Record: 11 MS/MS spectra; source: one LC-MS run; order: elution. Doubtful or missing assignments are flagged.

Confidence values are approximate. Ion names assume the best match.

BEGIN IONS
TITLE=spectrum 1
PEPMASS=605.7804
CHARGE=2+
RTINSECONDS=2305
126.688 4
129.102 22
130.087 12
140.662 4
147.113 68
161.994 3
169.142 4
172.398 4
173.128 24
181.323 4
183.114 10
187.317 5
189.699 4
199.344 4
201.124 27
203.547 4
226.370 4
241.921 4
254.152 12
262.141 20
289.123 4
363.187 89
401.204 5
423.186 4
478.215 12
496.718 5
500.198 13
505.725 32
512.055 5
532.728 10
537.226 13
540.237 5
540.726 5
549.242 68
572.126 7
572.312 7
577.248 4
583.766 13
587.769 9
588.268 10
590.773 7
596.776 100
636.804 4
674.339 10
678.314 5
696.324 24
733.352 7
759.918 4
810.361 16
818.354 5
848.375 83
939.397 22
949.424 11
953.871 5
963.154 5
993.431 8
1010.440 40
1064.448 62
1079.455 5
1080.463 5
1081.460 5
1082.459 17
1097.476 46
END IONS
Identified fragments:
- 147.113: y1
- 262.141: y2
- 363.187: y3
- 478.215: y4
- 674.339: y6
- 939.397: y8
- 1010.440: y9
- 505.725: y9^2
- 1097.476: y10
- 549.242: y10^2
- 201.124: b2
- 423.186: b4
- 537.226: b5
- 733.352: b7
- 848.375: b8
- 949.424: b9
- 1064.448: b10
- 129.102: y1-18
- 130.087: y1-17
- 496.718: y9-18^2
- 1079.455: y10-18
- 540.237: y10-18^2
- 540.726: y10-17^2
- 183.114: b2-18
- 254.152: b3-18
- 173.128: a2
- 596.776: parent-18^2
- 1080.463: y10-18 iso1
- 1081.460: y10-18 iso2
Interpretation: LSAENPVDTDK with a sodium ion in place of a proton (+21.982 Da) (unlocalised)
Posterior probability: 90%
Taxon: Schizosaccharomyces pombe; Neutral mass: 1209.546 Da

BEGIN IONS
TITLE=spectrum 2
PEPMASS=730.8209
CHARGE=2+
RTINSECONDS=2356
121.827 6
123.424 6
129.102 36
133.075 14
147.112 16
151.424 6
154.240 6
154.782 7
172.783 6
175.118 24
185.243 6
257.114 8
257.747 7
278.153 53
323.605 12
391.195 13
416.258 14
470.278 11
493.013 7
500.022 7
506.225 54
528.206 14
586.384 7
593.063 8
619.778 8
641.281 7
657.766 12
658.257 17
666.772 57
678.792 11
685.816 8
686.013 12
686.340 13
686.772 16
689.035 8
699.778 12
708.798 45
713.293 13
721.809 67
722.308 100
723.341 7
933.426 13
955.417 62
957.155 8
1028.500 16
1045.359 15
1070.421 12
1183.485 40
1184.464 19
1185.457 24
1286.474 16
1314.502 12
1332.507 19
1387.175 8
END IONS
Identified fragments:
- 147.112: y1
- 278.153: y2
- 955.417: y8
- 1185.457: y10
- 666.772: y11^2
- 391.195: b3
- 506.225: b4
- 1183.485: b10
- 657.766: b11^2
- 129.102: y1-18
- 658.257: y11-17^2
- 721.809: parent-18^2
- 722.308: parent-17^2
Interpretation: KFDDPEVQSDMK + a sodium ion in place of a proton (+21.982 Da) (site open)
Posterior probability: 90%
Taxon: Schizosaccharomyces pombe; Neutral mass: 1459.627 Da

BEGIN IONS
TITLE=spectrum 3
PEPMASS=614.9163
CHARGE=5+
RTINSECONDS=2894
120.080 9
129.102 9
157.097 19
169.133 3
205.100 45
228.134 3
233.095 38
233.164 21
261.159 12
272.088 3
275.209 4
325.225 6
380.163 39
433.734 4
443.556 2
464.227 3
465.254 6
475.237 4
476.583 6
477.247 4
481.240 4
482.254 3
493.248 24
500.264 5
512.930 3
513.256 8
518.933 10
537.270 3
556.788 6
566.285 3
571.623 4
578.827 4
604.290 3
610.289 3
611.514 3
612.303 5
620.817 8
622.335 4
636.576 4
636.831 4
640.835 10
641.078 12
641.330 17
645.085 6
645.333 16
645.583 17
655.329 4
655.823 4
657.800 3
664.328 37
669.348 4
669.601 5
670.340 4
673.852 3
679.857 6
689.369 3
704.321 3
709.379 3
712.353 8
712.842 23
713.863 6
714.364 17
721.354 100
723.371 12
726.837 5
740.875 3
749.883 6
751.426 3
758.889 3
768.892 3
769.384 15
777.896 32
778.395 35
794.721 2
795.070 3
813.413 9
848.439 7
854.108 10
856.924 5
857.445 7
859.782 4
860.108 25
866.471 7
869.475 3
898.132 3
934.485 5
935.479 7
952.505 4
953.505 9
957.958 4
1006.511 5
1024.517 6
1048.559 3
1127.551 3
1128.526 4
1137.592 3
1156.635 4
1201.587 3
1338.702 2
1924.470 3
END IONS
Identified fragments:
- 275.209: y2
- 869.475: y7
- 556.788: y9^2
- 620.817: y10^2
- 664.328: y11^2
- 721.354: y12^2
- 481.240: y12^3
- 777.896: y13^2
- 518.933: y13^3
- 813.413: y14^2
- 856.924: y15^2
- 571.623: y15^3
- 957.958: y17^2
- 1127.551: y20^2
- 860.108: y23^3
- 233.095: b2
- 380.163: b3
- 493.248: b4
- 689.369: b6
- 1156.635: b10
- 578.827: b10^2
- 622.335: b11^2
- 679.857: b12^2
- 723.371: b13^2
- 758.889: b14^2
- 129.102: y1-18
- 612.303: y10-17^2
- 655.329: y11-18^2
- 655.823: y11-17^2
- 712.353: y12-18^2
- 712.842: y12-17^2
- 768.892: y13-18^2
- 769.384: y13-17^2
- 475.237: b4-18
- 714.364: b13-18^2
- 749.883: b14-18^2
- 205.100: a2
- 465.254: a4
- 611.514: parent-17^5
- 228.134: int LN
- 233.164: int FL-28
- 261.159: int FL
- 325.225: int PVK
- 120.080: Imm-F
- 778.395: y13^2 iso1
Interpretation: TMFLPVKPLESN(deam)SALNSQNEHTEVQKK
Posterior probability: 98%
PTMs: deamidation on N12; Elemental formula: C133H216N36O45S; Intensity explained: 68%; Bond coverage: 16 of 26; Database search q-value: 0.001; Taxon: Schizosaccharomyces pombe; Neutral mass: 3069.545 Da

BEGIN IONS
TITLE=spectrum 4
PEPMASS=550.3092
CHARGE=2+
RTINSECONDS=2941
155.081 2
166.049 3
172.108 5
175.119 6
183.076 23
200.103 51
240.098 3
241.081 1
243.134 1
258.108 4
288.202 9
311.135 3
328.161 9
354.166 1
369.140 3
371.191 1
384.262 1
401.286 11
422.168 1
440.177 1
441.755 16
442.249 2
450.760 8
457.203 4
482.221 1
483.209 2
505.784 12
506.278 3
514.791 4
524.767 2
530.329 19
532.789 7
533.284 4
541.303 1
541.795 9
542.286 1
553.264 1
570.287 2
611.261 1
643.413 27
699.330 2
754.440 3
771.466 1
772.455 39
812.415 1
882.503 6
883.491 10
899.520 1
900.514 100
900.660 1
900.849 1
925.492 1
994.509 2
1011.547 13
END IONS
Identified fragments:
- 175.119: y1
- 288.202: y2
- 401.286: y3
- 530.329: y4
- 643.413: y5
- 772.455: y6
- 900.514: y7
- 450.760: y7^2
- 514.791: y8^2
- 200.103: b2
- 328.161: b3
- 457.203: b4
- 570.287: b5
- 699.330: b6
- 812.415: b7
- 925.492: b8
- 384.262: y3-17
- 754.440: y6-18
- 882.503: y7-18
- 883.491: y7-17
- 441.755: y7-18^2
- 442.249: y7-17^2
- 1011.547: y8-17
- 505.784: y8-18^2
- 506.278: y8-17^2
- 183.076: b2-17
- 311.135: b3-17
- 440.177: b4-17
- 553.264: b5-17
- 172.108: a2
- 541.303: parent-18^2
- 541.795: parent-17^2
- 243.134: int Q(deam)L
- 258.108: int QQ(deam)
- 371.191: int QQ(deam)L
Interpretation: AQQQ(deam)LEILR
Posterior probability: 99%
PTMs: deamidation on Q4; Elemental formula: C47H82N14O16; Intensity explained: 91%; Bond coverage: 8 of 8; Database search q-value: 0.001; Taxon: Schizosaccharomyces pombe; Neutral mass: 1098.604 Da

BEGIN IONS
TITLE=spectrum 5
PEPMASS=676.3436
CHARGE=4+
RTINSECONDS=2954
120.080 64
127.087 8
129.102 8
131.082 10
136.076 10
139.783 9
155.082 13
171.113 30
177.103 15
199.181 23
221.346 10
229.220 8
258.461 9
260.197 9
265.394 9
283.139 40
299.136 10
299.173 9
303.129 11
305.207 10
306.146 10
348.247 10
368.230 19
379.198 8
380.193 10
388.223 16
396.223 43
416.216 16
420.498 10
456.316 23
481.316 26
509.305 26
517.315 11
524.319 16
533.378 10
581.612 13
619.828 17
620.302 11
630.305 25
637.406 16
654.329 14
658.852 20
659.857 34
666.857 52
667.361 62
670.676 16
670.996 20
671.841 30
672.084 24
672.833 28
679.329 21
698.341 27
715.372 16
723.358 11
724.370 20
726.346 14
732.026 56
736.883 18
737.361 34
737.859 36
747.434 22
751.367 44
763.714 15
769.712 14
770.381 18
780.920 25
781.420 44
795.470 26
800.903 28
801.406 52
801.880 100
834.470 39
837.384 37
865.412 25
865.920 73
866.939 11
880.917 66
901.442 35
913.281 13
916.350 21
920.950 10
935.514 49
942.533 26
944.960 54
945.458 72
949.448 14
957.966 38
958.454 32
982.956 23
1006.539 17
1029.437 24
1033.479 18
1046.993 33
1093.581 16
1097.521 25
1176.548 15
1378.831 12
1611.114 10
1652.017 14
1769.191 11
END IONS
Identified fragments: no assignments
Interpretation: no peptide assigned
Neutral mass: 2701.345 Da

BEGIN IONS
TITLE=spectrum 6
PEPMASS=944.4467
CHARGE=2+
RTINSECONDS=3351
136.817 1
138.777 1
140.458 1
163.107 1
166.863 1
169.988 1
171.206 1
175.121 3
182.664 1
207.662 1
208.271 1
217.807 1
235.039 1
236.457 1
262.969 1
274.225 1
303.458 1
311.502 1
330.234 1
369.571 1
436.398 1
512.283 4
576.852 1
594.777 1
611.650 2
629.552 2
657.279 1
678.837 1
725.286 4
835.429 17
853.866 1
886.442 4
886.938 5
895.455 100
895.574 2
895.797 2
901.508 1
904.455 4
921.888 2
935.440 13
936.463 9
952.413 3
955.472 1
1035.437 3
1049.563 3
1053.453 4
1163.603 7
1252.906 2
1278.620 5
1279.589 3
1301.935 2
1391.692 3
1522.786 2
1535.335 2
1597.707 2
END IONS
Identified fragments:
- 175.121: y1
- 835.429: y7
- 936.463: y8
- 1049.563: y9
- 1163.603: y10
- 1278.620: y11
- 1391.692: y12
- 725.286: b6
- 952.413: b8
- 1053.453: b9
- 512.283: b5-98
- 955.472: b9-98
- 1035.437: b9-18
- 895.455: parent-98^2
- 935.440: parent-18^2
Interpretation: KS(ph)NSIDNLTPSSELFR
Posterior probability: 50%
Other candidates: KSNS(ph)IDNLTPSSELFR [40%]
Positional isomers that this scan does not fully resolve.
Taxon: Schizosaccharomyces pombe; Neutral mass: 1886.879 Da

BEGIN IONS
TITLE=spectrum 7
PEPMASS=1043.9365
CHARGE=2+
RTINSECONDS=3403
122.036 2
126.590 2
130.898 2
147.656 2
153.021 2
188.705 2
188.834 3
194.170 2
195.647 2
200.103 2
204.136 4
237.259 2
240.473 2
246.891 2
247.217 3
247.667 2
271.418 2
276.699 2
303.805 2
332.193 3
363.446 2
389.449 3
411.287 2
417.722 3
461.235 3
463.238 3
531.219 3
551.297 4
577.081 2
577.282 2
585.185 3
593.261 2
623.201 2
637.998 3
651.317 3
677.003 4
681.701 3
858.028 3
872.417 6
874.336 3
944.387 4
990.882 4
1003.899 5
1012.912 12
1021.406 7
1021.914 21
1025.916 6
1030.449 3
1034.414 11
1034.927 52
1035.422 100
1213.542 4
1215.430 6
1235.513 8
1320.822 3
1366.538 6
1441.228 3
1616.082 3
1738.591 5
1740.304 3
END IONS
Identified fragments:
- 204.136: y2
- 332.193: y3
- 461.235: y4
- 872.417: y7
- 1235.513: y10
- 1366.538: y11
- 944.387: y15^2
- 200.103: b2
- 593.261: b5
- 1034.927: parent-18^2
- 1035.422: parent-17^2
Interpretation: QATEYQMPEDYFTEQGK with a sodium ion in place of a proton (+21.982 Da) (unlocalised)
Posterior probability: 60%
Neutral mass: 2085.858 Da

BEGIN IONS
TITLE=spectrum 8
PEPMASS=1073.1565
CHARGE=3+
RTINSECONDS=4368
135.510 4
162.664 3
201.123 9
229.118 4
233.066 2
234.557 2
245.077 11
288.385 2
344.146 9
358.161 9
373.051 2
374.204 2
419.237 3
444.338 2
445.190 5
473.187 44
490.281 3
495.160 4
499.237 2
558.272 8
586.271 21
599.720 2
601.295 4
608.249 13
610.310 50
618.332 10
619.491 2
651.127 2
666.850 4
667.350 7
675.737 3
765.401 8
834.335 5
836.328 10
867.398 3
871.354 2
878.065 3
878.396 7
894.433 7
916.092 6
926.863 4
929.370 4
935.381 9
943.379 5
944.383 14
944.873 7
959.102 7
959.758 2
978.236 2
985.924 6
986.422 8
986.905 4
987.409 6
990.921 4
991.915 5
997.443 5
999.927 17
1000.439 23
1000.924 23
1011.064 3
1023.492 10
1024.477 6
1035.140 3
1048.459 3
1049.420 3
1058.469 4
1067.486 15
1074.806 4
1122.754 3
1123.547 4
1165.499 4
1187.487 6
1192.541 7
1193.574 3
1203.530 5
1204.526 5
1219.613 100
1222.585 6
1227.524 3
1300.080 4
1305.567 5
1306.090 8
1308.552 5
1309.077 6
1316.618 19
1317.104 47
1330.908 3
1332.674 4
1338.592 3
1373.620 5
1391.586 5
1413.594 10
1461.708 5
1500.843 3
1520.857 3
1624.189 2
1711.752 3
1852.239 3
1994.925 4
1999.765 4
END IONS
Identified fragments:
- 419.237: y3
- 490.281: y4
- 618.332: y6
- 765.401: y7
- 894.433: y8
- 1023.492: y9
- 1219.613: y11
- 610.310: y11^2
- 1332.674: y12
- 666.850: y12^2
- 1316.618: y23^2
- 229.118: b2
- 344.146: b3
- 473.187: b4
- 586.271: b5
- 834.335: b7
- 1391.586: b12
- 943.379: b16^2
- 999.927: b17^2
- 1048.459: b18^2
- 601.295: y11-18^2
- 1000.439: b9-18
- 1373.620: b12-18
- 990.921: b17-18^2
- 201.123: a2
- 445.190: a4
- 558.272: a5
- 1067.486: parent-17^3
- 245.077: int DE
- 358.161: int IDE
- 667.350: y12^2 iso1
Interpretation: DIDELPEPSNMKDYSEIPVEEFGAAMLR + a sodium ion in place of a proton (+21.982 Da) (site open)
Posterior probability: 90%
Taxon: Schizosaccharomyces pombe; Neutral mass: 3216.448 Da

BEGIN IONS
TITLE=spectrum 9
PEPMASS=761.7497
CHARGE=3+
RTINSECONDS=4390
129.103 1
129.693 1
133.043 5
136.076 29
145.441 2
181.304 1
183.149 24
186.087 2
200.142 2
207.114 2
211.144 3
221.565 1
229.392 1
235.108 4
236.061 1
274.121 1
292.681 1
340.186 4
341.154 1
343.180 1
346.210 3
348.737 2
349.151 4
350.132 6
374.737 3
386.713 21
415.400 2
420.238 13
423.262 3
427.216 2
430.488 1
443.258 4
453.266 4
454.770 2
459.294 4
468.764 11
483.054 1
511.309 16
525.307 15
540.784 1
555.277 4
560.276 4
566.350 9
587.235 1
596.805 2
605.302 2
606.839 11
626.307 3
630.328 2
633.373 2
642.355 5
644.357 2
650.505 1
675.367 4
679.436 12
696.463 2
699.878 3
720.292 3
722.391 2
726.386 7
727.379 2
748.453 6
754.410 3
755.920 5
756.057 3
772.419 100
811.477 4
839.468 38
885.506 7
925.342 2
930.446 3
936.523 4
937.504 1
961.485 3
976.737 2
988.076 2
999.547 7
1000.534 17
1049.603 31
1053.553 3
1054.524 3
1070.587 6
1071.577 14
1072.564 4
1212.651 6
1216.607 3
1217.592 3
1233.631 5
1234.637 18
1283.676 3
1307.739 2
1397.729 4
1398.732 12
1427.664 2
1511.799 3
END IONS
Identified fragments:
- 346.210: y3
- 459.294: y4
- 675.367: y6
- 772.419: y7
- 386.713: y7^2
- 885.506: y8
- 443.258: y8^2
- 1000.534: y9
- 1071.577: y10
- 1234.637: y11
- 211.144: b2
- 340.186: b3
- 453.266: b4
- 566.350: b5
- 679.436: b6
- 839.468: b7
- 936.523: b8
- 1049.603: b9
- 1212.651: b10
- 1398.732: b12
- 1511.799: b13
- 129.103: y1-18
- 754.410: y7-18
- 1053.553: y10-18
- 1054.524: y10-17
- 1216.607: y11-18
- 1217.592: y11-17
- 183.149: a2
- 811.477: a7
- 207.114: int YA-28
- 235.108: int YA
- 274.121: int LC(cam)
- 350.132: int YAN(deam)
- 427.216: int LPSE
- 555.277: int PSELQ
- 726.386: int PEIILC(cam)
- 133.043: Imm-C(cam)
- 136.076: Imm-Y
Interpretation: IPEIILC(cam)PIYAN(deam)LPSELQAK
Posterior probability: 70%
Other candidates: IPEIILC(cam)PIYANLPSELQAK isolated at M+1 [15%]; PIEIILC(cam)PIYAN(deam)LPSELQAK [10%]
Taxon: Schizosaccharomyces pombe; Neutral mass: 2282.227 Da

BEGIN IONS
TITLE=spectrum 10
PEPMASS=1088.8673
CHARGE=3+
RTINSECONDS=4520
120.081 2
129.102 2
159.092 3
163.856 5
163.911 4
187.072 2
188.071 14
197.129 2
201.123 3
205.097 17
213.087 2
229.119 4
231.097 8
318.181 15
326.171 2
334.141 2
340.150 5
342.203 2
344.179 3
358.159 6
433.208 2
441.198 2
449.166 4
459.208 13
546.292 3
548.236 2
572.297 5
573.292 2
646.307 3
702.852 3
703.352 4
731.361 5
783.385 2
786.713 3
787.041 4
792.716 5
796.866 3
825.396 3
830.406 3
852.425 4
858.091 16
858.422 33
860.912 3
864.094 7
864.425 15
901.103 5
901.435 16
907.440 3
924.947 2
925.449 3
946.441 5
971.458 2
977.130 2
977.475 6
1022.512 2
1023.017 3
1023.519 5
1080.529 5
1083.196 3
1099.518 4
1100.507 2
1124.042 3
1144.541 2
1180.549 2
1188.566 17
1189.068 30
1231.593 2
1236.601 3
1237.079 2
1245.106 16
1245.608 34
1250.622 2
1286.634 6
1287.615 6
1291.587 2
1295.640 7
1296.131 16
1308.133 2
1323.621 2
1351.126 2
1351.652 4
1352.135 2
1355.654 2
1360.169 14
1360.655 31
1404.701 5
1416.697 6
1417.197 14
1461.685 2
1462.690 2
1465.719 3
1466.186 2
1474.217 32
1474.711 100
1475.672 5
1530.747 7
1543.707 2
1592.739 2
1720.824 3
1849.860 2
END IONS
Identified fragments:
- 205.097: y1
- 318.181: y2
- 433.208: y3
- 546.292: y4
- 1416.697: y12
- 187.072: b2
- 334.141: b3
- 449.166: b4
- 548.236: b5
- 946.441: b8
- 1144.541: b10
- 1291.587: b11
- 646.307: b11^2
- 1404.701: b12
- 702.852: b12^2
- 1461.685: b13
- 731.361: b13^2
- 1592.739: b14
- 796.866: b14^2
- 825.396: b15^2
- 1720.824: b16
- 860.912: b16^2
- 924.947: b17^2
- 1023.017: b19^2
- 1080.529: b20^2
- 1124.042: b21^2
- 1188.566: b22^2
- 1245.106: b23^2
- 1295.640: b24^2
- 1360.169: b25^2
- 1474.217: b27^2
- 1530.747: b28^2
- 1236.601: b23-17^2
- 1286.634: b24-18^2
- 1351.126: b25-18^2
- 1351.652: b25-17^2
- 1465.719: b27-17^2
- 1083.196: parent-17^3
- 326.171: int ELT-18
- 340.150: int ELD-18
- 342.203: int LDI
- 344.179: int ELT
- 358.159: int ELD
- 459.208: int TELD
- 120.081: Imm-F
- 159.092: Imm-W
- 703.352: b12^2 iso1
- 925.449: b17^2 iso1
- 1023.519: b19^2 iso1
- 1189.068: b22^2 iso1
- 1245.608: b23^2 iso1
- 1296.131: b24^2 iso1
- 1462.690: b13 iso1
- 1474.711: b27^2 iso1
Interpretation: DAFDVNQRPTFLGMGAKPVDSELTELDIW
Posterior probability: 99%
PTMs: none; Elemental formula: C146H222N36O47S; Intensity explained: 63%; Bond coverage: 23 of 28; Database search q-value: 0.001; Taxon: Schizosaccharomyces pombe; Neutral mass: 3263.580 Da

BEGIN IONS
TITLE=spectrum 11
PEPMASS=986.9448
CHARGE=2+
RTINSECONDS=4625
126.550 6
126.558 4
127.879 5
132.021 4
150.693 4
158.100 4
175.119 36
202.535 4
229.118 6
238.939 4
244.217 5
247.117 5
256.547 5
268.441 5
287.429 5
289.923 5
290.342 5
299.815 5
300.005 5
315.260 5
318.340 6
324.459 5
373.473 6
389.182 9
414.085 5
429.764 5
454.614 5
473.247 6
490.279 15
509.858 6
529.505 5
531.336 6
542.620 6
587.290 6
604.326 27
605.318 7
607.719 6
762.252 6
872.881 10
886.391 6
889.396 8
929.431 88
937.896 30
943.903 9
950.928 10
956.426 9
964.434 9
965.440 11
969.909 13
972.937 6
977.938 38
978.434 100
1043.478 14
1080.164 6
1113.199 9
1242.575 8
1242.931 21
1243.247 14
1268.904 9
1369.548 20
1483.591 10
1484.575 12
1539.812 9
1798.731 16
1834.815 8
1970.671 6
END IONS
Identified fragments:
- 175.119: y1
- 490.279: y4
- 604.326: y5
- 1043.478: y8
- 872.881: y13^2
- 929.431: y14^2
- 229.118: b2
- 1369.548: b10
- 1483.591: b11
- 473.247: y4-17
- 587.290: y5-17
- 977.938: parent-18^2
- 978.434: parent-17^2
Interpretation: DIFQFQEYFENPAFR with a sodium ion in place of a proton (+21.982 Da); the site is not settled
Posterior probability: 25%
Neutral mass: 1971.875 Da

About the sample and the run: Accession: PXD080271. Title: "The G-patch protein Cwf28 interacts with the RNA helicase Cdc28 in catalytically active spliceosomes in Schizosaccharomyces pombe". The sample was sourced from Schizosaccharomyces pombe. Sample conditions: strain: h- cwf28-TAP::KanMX4; genotype: Cwf28 C-terminally TAP-tagged; material: tandem affinity purification eluate from cells; treatment: bait: Cwf28-TAP; medium: YE + 5S, 32 °C; extract: tandem affinity purification, tryptic digest. Proteolysis: trypsin. MS2 spectra: HCD, acquired on LTQ Orbitrap Elite.